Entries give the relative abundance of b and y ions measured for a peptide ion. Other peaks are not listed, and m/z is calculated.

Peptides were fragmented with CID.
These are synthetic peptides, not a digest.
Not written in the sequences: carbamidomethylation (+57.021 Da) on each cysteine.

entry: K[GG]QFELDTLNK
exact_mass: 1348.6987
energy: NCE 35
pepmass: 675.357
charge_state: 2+
Mz: [979.509,475.287,647.315,832.441,875.426,590.314,703.398,371.204,518.272,1089.557,760.399,261.156,976.473,1107.568,1203.600,374.240,545.282,488.740]
h: [100.00,37.99,30.00,27.00,26.00,24.00,24.00,18.99,17.00,16.00,14.00,12.00,7.00,7.00,7.00,6.00,2.00,1.00]
ion: ["y8","y4","b4","y7","b6","y5","y6","b2","b3","b8","b5","y2","b7","y9","b9","y3","b8 2+","b7 2+"]

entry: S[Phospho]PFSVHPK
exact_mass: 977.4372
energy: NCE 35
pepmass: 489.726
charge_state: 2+
Mz: [480.293,357.700,406.227,244.166,567.325,714.393,265.058,412.127,416.673,735.286,147.113,381.224,598.227,832.339,284.166]
h: [100.00,10.00,8.00,5.00,5.00,5.00,4.00,3.00,3.00,3.00,2.00,2.00,2.00,2.00,1.00]
ion: ["y4","y6 2+","y7 2+","y2","y5","y6","b2","b3","b7 2+","b6","y1","y3","b5","b7","y5 2+"]

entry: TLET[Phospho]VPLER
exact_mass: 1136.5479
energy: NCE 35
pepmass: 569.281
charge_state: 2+
Mz: [514.298,923.423,624.264,215.139,462.215,613.367,794.381,344.182,518.757,525.196,304.162,397.694,417.246,175.119,257.653]
h: [100.00,18.99,11.00,9.00,9.00,7.00,6.00,4.00,3.00,3.00,2.00,2.00,2.00,1.00,1.00]
ion: ["y4","y7","b5","b2","y7 2+","y5","y6","b3","y8 2+","b4","y2","y6 2+","y3","y1","y4 2+"]

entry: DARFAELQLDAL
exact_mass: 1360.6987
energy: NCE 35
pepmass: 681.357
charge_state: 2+
Mz: [615.809,931.463,580.291,559.309,803.405,1044.547,690.321,672.393,1159.574,522.777,561.278,431.250,466.235,318.166,801.435,1230.611,203.139,343.172,1019.541]
h: [100.00,20.00,18.99,16.00,16.00,13.00,11.00,10.00,10.00,9.00,7.00,6.00,4.00,3.00,3.00,3.00,2.00,2.00,1.00]
ion: ["b11 2+","b8","b10 2+","y5","b7","b9","b6","y6","b10","b9 2+","b5","y4","b8 2+","y3","y7","b11","y2","b3","y9"]

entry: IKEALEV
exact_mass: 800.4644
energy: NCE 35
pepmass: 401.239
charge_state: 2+
Mz: [684.393,555.350,342.700,560.293,242.186,688.388,118.086,247.129,442.266,360.213,278.179,344.697,371.229,431.250]
h: [100.00,35.01,33.01,20.00,16.00,16.00,11.00,11.00,11.00,10.00,2.00,2.00,2.00,1.00]
ion: ["b6","b5","b6 2+","y5","b2","y6","y1","y2","b4","y3","b5 2+","y6 2+","b3","y4"]

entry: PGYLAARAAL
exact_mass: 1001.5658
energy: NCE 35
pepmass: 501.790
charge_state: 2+
Mz: [572.352,436.243,685.436,318.145,431.229,573.303,400.724,848.499,905.520,365.206,430.277,871.478,800.441,155.081,729.404,453.264,424.753,203.139,274.176]
h: [100.00,91.02,48.00,42.99,36.01,35.01,34.01,27.00,20.00,18.01,15.00,14.00,11.00,9.00,9.00,6.00,4.00,3.00,2.00]
ion: ["y6","b9 2+","y7","b3","b4","b6","b8 2+","y8","y9","b7 2+","y4","b9","b8","b2","b7","y9 2+","y8 2+","y2","y3"]

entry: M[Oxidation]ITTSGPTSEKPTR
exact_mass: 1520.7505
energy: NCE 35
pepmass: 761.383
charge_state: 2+
Mz: [631.323,972.511,915.489,1059.543,373.219,501.314,1160.591,1261.638,362.174,580.799,717.389,261.127,530.275,630.357,1021.451,1149.546,486.759,687.865]
h: [100.00,100.00,62.50,62.50,56.25,50.00,43.75,43.75,18.75,18.75,18.75,12.50,12.50,12.50,12.50,12.50,6.25,6.25]
ion: ["y12 2+","y9","y8","y10","y3","y4","y11","y12","b3","y11 2+","y6","b2","y10 2+","y5","b10","b11","y9 2+","y13 2+"]

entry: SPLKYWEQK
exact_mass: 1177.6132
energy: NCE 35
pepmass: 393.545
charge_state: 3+
Mz: [497.771,546.298,185.092,452.732,275.171,441.229,753.357,377.182,298.176,590.293,147.113,404.214,516.761]
h: [100.00,64.95,12.29,12.29,8.77,8.77,8.77,5.26,3.51,3.51,1.76,1.76,1.76]
ion: ["y7 2+","y8 2+","b2","b7 2+","y2","y6 2+","y5","y5 2+","b3","y4","y1","y3","b8 2+"]

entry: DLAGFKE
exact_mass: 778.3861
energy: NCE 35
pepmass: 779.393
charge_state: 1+
Mz: [664.366,504.245,276.155,551.282,480.245,357.177,423.224,632.340,229.118,300.155]
h: [100.00,97.02,79.98,66.02,60.01,29.00,26.00,24.00,6.00,5.00]
ion: ["y6","b5","y2","y5","y4","b4","y3","b6","b2","b3"]

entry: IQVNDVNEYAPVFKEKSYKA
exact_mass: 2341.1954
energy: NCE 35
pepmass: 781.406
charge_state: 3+
Mz: [1051.034,1001.499,944.478,837.430,886.965,242.150,598.837,1115.063,341.218]
h: [100.00,11.00,5.00,4.00,3.00,2.00,2.00,2.00,1.00]
ion: ["y18 2+","y17 2+","y16 2+","y14 2+","y15 2+","b2","y10 2+","y19 2+","b3"]